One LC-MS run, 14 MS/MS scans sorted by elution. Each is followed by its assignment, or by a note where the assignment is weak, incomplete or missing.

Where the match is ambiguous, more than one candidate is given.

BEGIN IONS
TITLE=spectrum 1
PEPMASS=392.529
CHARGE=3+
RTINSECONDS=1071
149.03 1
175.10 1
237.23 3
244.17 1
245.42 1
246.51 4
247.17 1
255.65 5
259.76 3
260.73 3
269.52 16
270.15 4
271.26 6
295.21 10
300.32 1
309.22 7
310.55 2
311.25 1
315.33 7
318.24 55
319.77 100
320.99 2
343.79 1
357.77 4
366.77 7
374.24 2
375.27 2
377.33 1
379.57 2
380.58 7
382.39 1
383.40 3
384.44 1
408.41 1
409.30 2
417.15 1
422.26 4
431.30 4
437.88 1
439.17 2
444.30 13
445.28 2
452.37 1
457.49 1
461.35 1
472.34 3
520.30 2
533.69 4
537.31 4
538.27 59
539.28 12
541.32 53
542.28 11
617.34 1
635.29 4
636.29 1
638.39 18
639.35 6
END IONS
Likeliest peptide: VHN[Deamidated]GEPPEAPK (0.95)
Modifications: deamidation on N3 | Bonds covered: 6 of 10 | Source protein: Serine/threonine-protein kinase PknB (pknB, P9WI81) | Position in protein: 276-286 | Neutral mass: 1174.565 Da | Order taken from the database: V1-H2, N3-G4, A9-K11
Assigned peaks: 315.33 -> y3+; 444.30 -> y4+; 541.32 -> y5+; 271.26 -> y5++; 638.39 -> y6+; 319.77 -> y6++; 237.23 -> b2+; 409.30 -> b4+; 538.27 -> b5+; 269.52 -> b5++; 635.29 -> b6+; 318.24 -> b6++; 366.77 -> b7++; 431.30 -> b8++; 445.28 -> y4+ isotope; 539.28 -> b5+ isotope; 542.28 -> y5+ isotope; 636.29 -> b6+ isotope; 639.35 -> y6+ isotope

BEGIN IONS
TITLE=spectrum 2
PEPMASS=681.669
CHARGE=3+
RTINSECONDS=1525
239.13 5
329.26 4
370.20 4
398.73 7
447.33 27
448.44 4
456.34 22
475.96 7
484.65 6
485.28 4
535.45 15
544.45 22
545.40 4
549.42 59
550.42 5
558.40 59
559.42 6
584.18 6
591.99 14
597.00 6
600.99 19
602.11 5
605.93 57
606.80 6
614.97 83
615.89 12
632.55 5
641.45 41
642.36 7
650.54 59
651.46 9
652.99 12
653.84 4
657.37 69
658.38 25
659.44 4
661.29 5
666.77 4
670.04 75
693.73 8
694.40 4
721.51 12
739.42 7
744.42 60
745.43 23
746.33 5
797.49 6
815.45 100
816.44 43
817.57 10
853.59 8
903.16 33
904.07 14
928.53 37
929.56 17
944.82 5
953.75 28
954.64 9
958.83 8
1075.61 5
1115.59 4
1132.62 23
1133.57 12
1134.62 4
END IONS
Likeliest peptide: HTVYTHGN[Deamidated]GFIASPANTVR (0.98)
Modifications: deamidation on N8 | Bonds covered: 12 of 18 | Source protein: UPF0182 protein Rv3193c (Rv3193c, P9WFL3) | Position in protein: 434-452 | Neutral mass: 2041.985 Da | Order taken from the database: Y4-T5, P14-R19
Assigned peaks: 657.37 -> y6+; 329.26 -> y6++; 744.42 -> y7+; 815.45 -> y8+; 928.53 -> y9+; 1075.61 -> y10+; 1132.62 -> y11+; 652.99 -> y13++; 721.51 -> y14++; 853.59 -> y16++; 903.16 -> y17++; 953.75 -> y18++; 239.13 -> b2+; 739.42 -> b6+; 370.20 -> b6++; 398.73 -> b7++; 484.65 -> b9++; 558.40 -> b10++; 614.97 -> b11++; 650.54 -> b12++; 693.73 -> b13++; 797.49 -> y8-H2O+; 549.42 -> b10-H2O++; 605.93 -> b11-H2O++; 641.45 -> b12-H2O++; 456.34 -> b8++ or y9-NH3++; 658.38 -> y6+ isotope; 745.43 -> y7+ isotope; 816.44 -> y8+ isotope; 929.56 -> y9+ isotope; 1133.57 -> y11+ isotope

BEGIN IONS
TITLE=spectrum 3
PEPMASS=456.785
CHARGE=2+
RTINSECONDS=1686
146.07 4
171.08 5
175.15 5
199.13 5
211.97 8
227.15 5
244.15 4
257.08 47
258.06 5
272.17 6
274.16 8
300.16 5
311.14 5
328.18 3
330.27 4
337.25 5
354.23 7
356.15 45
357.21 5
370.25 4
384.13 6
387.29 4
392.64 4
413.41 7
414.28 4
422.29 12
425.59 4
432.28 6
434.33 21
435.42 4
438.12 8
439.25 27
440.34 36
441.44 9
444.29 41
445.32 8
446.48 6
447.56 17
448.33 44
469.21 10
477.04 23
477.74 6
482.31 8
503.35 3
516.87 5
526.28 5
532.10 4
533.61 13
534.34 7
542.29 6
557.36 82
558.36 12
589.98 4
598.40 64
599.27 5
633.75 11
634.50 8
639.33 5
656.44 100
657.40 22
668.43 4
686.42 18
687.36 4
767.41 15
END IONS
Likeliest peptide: [Carbamidomethyl]-AQVIGLVR (0.85)
Modifications: carbamidomethylation on the N-terminus | Bonds covered: 6 of 7 | Source protein: Galactofuranosyltransferase GlfT2 (glfT2, O53585) | Position in protein: 430-437 | Neutral mass: 911.555 Da | Order taken from the database: A1-Q2
Assigned peaks: 175.15 -> y1+; 274.16 -> y2+; 387.29 -> y3+; 444.29 -> y4+; 557.36 -> y5+; 656.44 -> y6+; 257.08 -> b2+; 356.15 -> b3+; 469.21 -> b4+; 526.28 -> b5+; 639.33 -> b6+; 370.25 -> y3-NH3+; 767.41 -> y7-NH3+; 328.18 -> a3+; 447.56 -> precursor-H2O++; 357.21 -> b3+ isotope; 445.32 -> y4+ isotope; 558.36 -> y5+ isotope; 657.40 -> y6+ isotope

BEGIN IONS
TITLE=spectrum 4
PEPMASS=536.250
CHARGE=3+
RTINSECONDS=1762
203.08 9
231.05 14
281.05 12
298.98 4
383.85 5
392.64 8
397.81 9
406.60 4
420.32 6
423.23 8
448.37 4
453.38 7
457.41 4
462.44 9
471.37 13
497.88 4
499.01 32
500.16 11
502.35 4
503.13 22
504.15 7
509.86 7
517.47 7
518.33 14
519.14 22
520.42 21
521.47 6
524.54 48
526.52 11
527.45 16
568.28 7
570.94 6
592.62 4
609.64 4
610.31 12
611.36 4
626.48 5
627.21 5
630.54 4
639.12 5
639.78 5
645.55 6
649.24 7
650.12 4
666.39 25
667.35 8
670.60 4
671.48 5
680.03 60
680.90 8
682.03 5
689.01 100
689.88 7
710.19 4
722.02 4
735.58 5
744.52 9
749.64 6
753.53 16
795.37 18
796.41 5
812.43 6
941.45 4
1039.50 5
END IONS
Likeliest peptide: TEVHTPFEQDFEK (0.99)
Modifications: none | Bonds covered: 7 of 12 | Source protein: Putative isocitrate lyase subunit A (aceAa, O07718) | Position in protein: 8-20 | Neutral mass: 1605.728 Da | Order taken from the database: V3-H4, P6-F7, Q9-D10, F11-K13
Assigned peaks: 423.23 -> y3+; 795.37 -> y6+; 1039.50 -> y8+; 520.42 -> y8++; 570.94 -> y9++; 689.01 -> y11++; 753.53 -> y12++; 231.05 -> b2+; 568.28 -> b5+; 812.43 -> b7+; 941.45 -> b8+; 471.37 -> b8++; 680.03 -> y11-H2O++; 744.52 -> y12-H2O++; 397.81 -> b7-H2O++; 462.44 -> b8-H2O++; 526.52 -> b9-H2O++; 203.08 -> a2+; 666.39 -> y5+ or b11++; 796.41 -> y6+ isotope

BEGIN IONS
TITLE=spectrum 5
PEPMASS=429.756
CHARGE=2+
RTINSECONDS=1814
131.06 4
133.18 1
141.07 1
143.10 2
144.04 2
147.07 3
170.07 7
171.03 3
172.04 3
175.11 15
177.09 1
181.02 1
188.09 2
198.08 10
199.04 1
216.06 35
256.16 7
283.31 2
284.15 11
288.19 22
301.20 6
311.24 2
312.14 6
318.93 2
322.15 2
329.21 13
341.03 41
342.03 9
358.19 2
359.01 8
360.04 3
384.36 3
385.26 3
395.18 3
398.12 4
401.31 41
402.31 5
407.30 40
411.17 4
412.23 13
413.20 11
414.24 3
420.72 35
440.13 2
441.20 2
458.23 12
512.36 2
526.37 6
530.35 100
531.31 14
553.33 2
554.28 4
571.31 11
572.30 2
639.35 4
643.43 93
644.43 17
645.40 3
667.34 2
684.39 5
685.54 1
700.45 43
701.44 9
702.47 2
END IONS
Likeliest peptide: [Carbamidomethyl]-TGLELIR (0.50)
Neutral mass: 857.497 Da
Assigned peaks: 175.11 -> y1+; 288.19 -> y2+; 401.31 -> y3+; 530.35 -> y4+; 643.43 -> y5+; 700.45 -> y6+; 216.06 -> b2+; 329.21 -> b3+; 458.23 -> b4+; 571.31 -> b5+; 684.39 -> b6+; 384.36 -> y3-NH3+; 512.36 -> y4-H2O+; 198.08 -> b2-H2O+; 440.13 -> b4-H2O+; 131.06 -> a1+; 188.09 -> a2+; 301.20 -> a3+; 420.72 -> precursor-H2O++; 402.31 -> y3+ isotope; 531.31 -> y4+ isotope; 572.30 -> b5+ isotope; 644.43 -> y5+ isotope; 685.54 -> b6+ isotope; 701.44 -> y6+ isotope

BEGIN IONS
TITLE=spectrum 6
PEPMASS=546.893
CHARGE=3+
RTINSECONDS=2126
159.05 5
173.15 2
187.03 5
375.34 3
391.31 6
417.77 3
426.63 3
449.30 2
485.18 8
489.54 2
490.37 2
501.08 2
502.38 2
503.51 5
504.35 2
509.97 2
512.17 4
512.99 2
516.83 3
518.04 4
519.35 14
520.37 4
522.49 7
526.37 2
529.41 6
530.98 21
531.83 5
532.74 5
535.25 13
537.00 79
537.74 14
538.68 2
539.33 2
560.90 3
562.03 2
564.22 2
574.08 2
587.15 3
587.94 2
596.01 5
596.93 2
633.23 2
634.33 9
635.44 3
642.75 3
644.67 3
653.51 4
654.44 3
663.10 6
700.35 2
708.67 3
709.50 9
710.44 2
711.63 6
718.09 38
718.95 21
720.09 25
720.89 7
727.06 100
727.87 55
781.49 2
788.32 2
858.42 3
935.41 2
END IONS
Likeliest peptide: no confident match
Neutral mass: 1637.657 Da

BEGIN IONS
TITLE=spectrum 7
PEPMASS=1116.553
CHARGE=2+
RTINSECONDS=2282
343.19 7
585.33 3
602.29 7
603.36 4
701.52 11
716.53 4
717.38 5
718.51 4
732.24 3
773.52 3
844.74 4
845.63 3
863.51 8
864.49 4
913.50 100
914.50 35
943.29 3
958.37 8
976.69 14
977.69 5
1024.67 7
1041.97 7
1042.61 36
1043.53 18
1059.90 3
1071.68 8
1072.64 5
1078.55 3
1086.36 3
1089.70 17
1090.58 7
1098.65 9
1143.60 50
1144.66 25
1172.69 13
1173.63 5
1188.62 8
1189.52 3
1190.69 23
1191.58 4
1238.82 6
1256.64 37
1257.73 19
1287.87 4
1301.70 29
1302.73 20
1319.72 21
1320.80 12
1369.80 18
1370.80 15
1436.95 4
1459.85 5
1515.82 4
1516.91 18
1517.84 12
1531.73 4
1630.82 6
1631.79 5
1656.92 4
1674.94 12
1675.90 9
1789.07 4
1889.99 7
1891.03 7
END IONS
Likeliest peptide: C[Propionamide]AAGAISAFLLTEPDVGSDPAR (0.60)
Neutral mass: 2231.091 Da
Assigned peaks: 343.19 -> y3+; 602.29 -> y6+; 701.52 -> y7+; 913.50 -> y9+; 1042.61 -> y10+; 1143.60 -> y11+; 1256.64 -> y12+; 1369.80 -> y13+; 1516.91 -> y14+; 1674.94 -> y16+; 716.53 -> b8+; 863.51 -> b9+; 976.69 -> b10+; 1089.70 -> b11+; 1190.69 -> b12+; 1319.72 -> b13+; 1531.73 -> b15+; 1630.82 -> b16+; 1889.99 -> b19+; 585.33 -> y6-NH3+; 1024.67 -> y10-H2O+; 1238.82 -> y12-H2O+; 1656.92 -> y16-H2O+; 1071.68 -> b11-H2O+; 1172.69 -> b12-H2O+; 1301.70 -> b13-H2O+; 864.49 -> b9+ isotope; 914.50 -> y9+ isotope; 977.69 -> b10+ isotope; 1043.53 -> y10+ isotope; 1072.64 -> b11-H2O+ isotope; 1090.58 -> b11+ isotope; 1144.66 -> y11+ isotope; 1173.63 -> b12-H2O+ isotope; 1191.58 -> b12+ isotope; 1257.73 -> y12+ isotope; 1302.73 -> b13-H2O+ isotope; 1320.80 -> b13+ isotope; 1370.80 -> y13+ isotope; 1517.84 -> y14+ isotope; 1631.79 -> b16+ isotope; 1675.90 -> y16+ isotope; 1891.03 -> b19+ isotope

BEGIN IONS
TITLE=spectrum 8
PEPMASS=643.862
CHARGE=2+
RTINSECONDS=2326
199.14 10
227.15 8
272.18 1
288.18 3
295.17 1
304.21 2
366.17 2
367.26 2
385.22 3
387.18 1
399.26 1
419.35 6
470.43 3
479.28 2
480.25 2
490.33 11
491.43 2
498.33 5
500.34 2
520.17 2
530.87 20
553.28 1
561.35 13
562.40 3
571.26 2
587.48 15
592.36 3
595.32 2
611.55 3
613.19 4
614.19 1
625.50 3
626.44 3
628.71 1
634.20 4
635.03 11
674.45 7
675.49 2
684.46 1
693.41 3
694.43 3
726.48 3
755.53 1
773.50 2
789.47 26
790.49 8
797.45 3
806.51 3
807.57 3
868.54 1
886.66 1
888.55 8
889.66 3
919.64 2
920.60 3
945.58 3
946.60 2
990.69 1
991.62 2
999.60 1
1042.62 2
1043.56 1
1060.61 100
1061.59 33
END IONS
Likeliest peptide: LIN[Deamidated]GVDLAAMLR (0.98)
Modifications: deamidation on N3 | Bonds covered: 10 of 11 | Source protein: Serine/threonine-protein kinase PknE (pknE, P9WI77) | Position in protein: 95-106 | Neutral mass: 1285.709 Da | Order taken from the database: L11-R12
Assigned peaks: 288.18 -> y2+; 419.35 -> y3+; 490.33 -> y4+; 561.35 -> y5+; 674.45 -> y6+; 789.47 -> y7+; 888.55 -> y8+; 945.58 -> y9+; 1060.61 -> y10+; 530.87 -> y10++; 587.48 -> y11++; 227.15 -> b2+; 498.33 -> b5+; 726.48 -> b7+; 797.45 -> b8+; 868.54 -> b9+; 999.60 -> b10+; 199.14 -> a2+; 470.43 -> a5+; 635.03 -> precursor-H2O++; 491.43 -> y4+ isotope; 562.40 -> y5+ isotope; 675.49 -> y6+ isotope; 790.49 -> y7+ isotope; 889.66 -> y8+ isotope; 946.60 -> y9+ isotope; 1061.59 -> y10+ isotope

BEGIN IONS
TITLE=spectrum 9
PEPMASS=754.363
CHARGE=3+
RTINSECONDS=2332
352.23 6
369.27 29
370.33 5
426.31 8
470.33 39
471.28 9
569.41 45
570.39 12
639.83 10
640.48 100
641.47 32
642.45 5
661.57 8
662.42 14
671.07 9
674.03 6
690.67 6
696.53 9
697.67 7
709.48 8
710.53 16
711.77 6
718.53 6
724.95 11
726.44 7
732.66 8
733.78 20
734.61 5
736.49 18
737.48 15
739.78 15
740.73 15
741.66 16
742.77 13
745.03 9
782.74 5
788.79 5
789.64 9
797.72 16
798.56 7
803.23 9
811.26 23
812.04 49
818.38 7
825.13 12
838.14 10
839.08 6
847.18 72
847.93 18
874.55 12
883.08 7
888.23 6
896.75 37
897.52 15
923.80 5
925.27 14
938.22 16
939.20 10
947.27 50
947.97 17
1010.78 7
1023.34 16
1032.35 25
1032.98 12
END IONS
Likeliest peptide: VVAEDLSLTPEDWIAVTPPR with an iron(III) ion in place of three protons (+52.911 Da); the site is not settled (0.40)
Neutral mass: 2260.067 Da
Assigned peaks: 369.27 -> y3+; 470.33 -> y4+; 569.41 -> y5+; 640.48 -> y6+; 874.55 -> y15++; 1032.35 -> y18++; 811.26 -> b14++; 847.18 -> b15++; 896.75 -> b16++; 947.27 -> b17++; 352.23 -> y3-NH3+; 736.49 -> y7-NH3+; 838.14 -> b15-H2O++; 938.22 -> b17-H2O++; 370.33 -> y3+ isotope; 471.28 -> y4+ isotope; 570.39 -> y5+ isotope; 641.47 -> y6+ isotope

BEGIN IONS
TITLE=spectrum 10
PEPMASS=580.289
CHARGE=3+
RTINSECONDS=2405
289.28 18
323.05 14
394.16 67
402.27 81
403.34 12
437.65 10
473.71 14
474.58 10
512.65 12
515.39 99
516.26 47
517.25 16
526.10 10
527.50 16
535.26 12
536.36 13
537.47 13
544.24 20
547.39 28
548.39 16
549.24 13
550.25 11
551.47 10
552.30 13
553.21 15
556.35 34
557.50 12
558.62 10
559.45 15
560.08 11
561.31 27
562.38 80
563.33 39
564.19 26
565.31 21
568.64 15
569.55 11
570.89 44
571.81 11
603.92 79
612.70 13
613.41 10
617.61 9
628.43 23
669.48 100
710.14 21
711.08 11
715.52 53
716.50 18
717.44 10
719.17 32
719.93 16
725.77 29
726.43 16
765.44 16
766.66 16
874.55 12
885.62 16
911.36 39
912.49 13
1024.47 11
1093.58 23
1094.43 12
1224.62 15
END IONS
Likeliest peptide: no confident match
Neutral mass: 1737.845 Da

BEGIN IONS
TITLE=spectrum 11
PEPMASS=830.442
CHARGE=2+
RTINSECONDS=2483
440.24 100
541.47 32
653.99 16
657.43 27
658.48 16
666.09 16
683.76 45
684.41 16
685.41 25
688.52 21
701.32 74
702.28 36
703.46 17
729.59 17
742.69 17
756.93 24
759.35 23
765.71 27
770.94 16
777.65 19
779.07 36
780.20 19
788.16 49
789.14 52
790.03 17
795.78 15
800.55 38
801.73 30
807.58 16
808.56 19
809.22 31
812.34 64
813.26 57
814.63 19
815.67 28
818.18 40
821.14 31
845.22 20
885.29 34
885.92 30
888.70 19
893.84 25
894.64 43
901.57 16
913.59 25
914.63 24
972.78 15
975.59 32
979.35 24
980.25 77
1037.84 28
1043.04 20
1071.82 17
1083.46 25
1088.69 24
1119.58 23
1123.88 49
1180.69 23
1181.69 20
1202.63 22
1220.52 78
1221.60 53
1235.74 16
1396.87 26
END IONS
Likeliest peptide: PDVLFLSEAFTPPAR (0.99)
Modifications: none | Bonds covered: 8 of 14 | Source protein: Alpha-1,4-glucan:maltose-1-phosphate maltosyltransferase (glgE, P9WQ17) | Position in protein: 440-454 | Neutral mass: 1658.869 Da | Order taken from the database: P1-L4, P12-R15
Assigned peaks: 440.24 -> y4+; 541.47 -> y5+; 688.52 -> y6+; 759.35 -> y7+; 888.70 -> y8+; 975.59 -> y9+; 1088.69 -> y10+; 1235.74 -> y11+; 685.41 -> b6+; 901.57 -> b8+; 1119.58 -> b10+; 1220.52 -> b11+; 1202.63 -> b11-H2O+; 1396.87 -> b13-H2O+; 657.43 -> a6+; 821.14 -> precursor-H2O++; 1221.60 -> b11+ isotope

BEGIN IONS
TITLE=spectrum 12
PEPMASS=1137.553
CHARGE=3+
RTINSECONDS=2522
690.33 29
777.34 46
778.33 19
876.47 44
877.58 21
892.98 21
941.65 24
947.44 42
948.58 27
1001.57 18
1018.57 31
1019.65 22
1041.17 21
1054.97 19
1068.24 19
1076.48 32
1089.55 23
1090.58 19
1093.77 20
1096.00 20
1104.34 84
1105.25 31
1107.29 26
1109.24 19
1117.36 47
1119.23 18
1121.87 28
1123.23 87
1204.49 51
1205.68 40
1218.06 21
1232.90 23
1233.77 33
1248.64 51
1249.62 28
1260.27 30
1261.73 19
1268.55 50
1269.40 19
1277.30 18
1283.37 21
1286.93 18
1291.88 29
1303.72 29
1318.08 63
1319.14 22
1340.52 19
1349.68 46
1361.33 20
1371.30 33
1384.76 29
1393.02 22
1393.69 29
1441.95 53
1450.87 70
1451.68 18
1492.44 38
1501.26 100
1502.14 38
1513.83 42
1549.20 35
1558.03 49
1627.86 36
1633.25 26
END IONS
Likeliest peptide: AILLTDSDSPTYVQLINPLVDAAAVSGETQQK and an iron(III) ion in place of three protons (+52.911 Da), position not fixed by the fragments (0.40)
Neutral mass: 3409.637 Da
Assigned peaks: 690.33 -> y6+; 777.34 -> y7+; 876.47 -> y8+; 947.44 -> y9+; 1018.57 -> y10+; 1089.55 -> y11+; 1204.49 -> y12+; 1303.72 -> y13+; 1513.83 -> y15+; 1627.86 -> y16+; 1041.17 -> y20++; 1393.02 -> y26++; 1104.34 -> b20++; 1232.90 -> b23++; 1268.55 -> b24++; 1318.08 -> b25++; 1361.33 -> b26++; 1633.25 -> b31++; 778.33 -> y7+ isotope; 877.58 -> y8+ isotope; 948.58 -> y9+ isotope; 1019.65 -> y10+ isotope; 1090.58 -> y11+ isotope; 1205.68 -> y12+ isotope

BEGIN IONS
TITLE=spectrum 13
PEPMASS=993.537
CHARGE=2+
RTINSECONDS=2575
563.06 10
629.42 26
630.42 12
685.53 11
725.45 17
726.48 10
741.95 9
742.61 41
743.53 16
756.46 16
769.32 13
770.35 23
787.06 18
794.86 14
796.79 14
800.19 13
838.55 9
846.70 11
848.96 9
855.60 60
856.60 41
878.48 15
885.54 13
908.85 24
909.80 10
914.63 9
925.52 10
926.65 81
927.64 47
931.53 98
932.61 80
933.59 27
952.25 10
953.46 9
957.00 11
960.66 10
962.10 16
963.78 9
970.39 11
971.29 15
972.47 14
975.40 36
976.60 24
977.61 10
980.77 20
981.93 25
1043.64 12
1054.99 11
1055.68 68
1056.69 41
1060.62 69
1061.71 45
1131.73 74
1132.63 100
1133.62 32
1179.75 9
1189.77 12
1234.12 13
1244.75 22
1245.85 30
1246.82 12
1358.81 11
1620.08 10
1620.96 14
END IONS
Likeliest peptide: [Carbamidomethyl]-LPVFDLIAEPLQANGFGK (0.35)
Neutral mass: 1985.059 Da
Assigned peaks: 931.53 -> y9+; 1060.62 -> y10+; 1131.73 -> y11+; 1244.75 -> y12+; 629.42 -> b5+; 742.61 -> b6+; 855.60 -> b7+; 926.65 -> b8+; 1055.68 -> b9+; 1043.64 -> y10-NH3+; 630.42 -> b5+ isotope; 743.53 -> b6+ isotope; 856.60 -> b7+ isotope; 927.64 -> b8+ isotope; 1056.69 -> b9+ isotope; 1061.71 -> y10+ isotope

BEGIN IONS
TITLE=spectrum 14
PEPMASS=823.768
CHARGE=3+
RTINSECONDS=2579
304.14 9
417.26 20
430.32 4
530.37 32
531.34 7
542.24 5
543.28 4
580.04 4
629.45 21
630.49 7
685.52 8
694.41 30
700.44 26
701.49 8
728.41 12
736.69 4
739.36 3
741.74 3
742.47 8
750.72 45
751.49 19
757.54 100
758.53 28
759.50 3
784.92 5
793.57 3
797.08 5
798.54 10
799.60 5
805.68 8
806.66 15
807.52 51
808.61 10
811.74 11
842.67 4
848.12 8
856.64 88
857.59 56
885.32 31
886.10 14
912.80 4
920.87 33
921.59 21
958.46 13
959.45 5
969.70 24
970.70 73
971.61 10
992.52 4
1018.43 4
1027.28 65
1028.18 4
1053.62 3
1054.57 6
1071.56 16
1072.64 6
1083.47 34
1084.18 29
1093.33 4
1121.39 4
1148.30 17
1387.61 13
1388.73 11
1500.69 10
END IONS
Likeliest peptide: [Carbamidomethyl]-LDAGQGETELSNDLLVGAVLLER (0.50) / LDAGQGE[Carbamidomethyl]TELSNDLLVGAVLLER (0.05) / LD[Carbamidomethyl]AGQGETELSNDLLVGAVLLER (0.05)
The peaks do not settle the modification site.
Neutral mass: 2468.282 Da
Assigned peaks (first sequence): 304.14 -> y2+; 417.26 -> y3+; 530.37 -> y4+; 629.45 -> y5+; 700.44 -> y6+; 757.54 -> y7+; 856.64 -> y8+; 969.70 -> y9+; 542.24 -> b5+; 728.41 -> b7+; 958.46 -> b9+; 1071.56 -> b10+; 580.04 -> b11++; 1387.61 -> b13+; 694.41 -> b13++; 1500.69 -> b14+; 750.72 -> b14++; 807.52 -> b15++; 885.32 -> b17++; 920.87 -> b18++; 970.70 -> b19++; 1027.28 -> b20++; 1083.47 -> b21++; 1148.30 -> b22++; 1053.62 -> b10-H2O+; 1054.57 -> b10-NH3+; 685.52 -> b13-H2O++; 798.54 -> b15-H2O++; 848.12 -> b16-H2O++; 531.34 -> y4+ isotope; 630.49 -> y5+ isotope; 701.49 -> y6+ isotope; 758.53 -> y7+ isotope; 857.59 -> y8+ isotope; 959.45 -> b9+ isotope; 1072.64 -> b10+ isotope; 1388.73 -> b13+ isotope

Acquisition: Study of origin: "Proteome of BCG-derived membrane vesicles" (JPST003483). The sample originates from Mycobacterium tuberculosis variant bovis BCG. Vesicle proteins (10 µg) separated by 12% SDS-PAGE, Coomassie stained, 4 gel pieces per lane excised, reduced, alkylated, trypsin in-gel digested; nanoLC-MS/MS on Orbitrap Velos Pro with Advance UHPLC. Conditions of this sample: strain: BCG; material: membrane vesicles; extract: SDS-PAGE in-gel tryptic digest. The proteins were cleaved with trypsin. Instrument | LTQ Orbitrap Velos Pro. Expect fragment mass errors of up to 0.5 m/z.